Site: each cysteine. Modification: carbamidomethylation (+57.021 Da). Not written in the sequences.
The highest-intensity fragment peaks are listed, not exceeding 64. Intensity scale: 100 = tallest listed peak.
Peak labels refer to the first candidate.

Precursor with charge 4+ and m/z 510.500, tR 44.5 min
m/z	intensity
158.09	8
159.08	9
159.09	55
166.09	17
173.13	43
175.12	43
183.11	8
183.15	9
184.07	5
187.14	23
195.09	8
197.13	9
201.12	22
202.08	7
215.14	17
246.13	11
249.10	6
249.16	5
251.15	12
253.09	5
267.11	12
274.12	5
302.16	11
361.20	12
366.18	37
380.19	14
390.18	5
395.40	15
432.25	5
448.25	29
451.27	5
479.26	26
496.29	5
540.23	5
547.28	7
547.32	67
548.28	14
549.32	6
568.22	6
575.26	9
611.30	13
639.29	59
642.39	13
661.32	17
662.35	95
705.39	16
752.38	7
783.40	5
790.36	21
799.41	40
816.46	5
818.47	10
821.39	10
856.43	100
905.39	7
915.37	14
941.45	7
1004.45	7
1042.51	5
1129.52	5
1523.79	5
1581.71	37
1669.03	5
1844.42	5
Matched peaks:
| m/z | ion |
|---|---|
| 158.09 | y1-NH3+ |
| 159.08 | int(TG) |
| 159.09 | W immonium |
| 175.12 | y1+ |
| 187.14 | int(IT-CO) |
| 195.09 | int(GH) |
| 197.13 | int(IT-H2O) |
| 201.12 | a2+ |
| 215.14 | int(IT) |
| 246.13 | int(LC-CO) |
| 249.10 | int(EH-H2O) |
| 251.15 | int(HL) |
| 253.09 | int(HD) |
| 267.11 | int(EH) |
| 274.12 | int(LC) |
| 366.18 | b3+ |
| 380.19 | int(EHL) |
| 448.25 | y4+ |
| 451.27 | a4+ |
| 479.26 | b4+ |
| 540.23 | int(EHLC) |
| 547.32 | y5+ |
| 611.30 | a5+ |
| 639.29 | b5+ |
| 662.35 | y6+ |
| 752.38 | b6+ |
| 799.41 | y7+ |
| 856.43 | y8+ |
| 1042.51 | y9+ |
Proposed peptides:
  VEHLCITGSWGHDVSSVR (0.99)
Modified residues: only the fixed ones; Elemental formula: C87H135N27O28S; Calculated monoisotopic mass: 2037.9691 Da; Matched intensity: 66%; Neutral mass: 2037.971 Da; Order taken from the database: V1-H3, T7-S9, S15-V17

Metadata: Organism of origin: Schistosoma mansoni. Experimental condition: material: esophageal fragment; time: adult, 45 days after mouse infection. Proteins were cut into peptides with trypsin.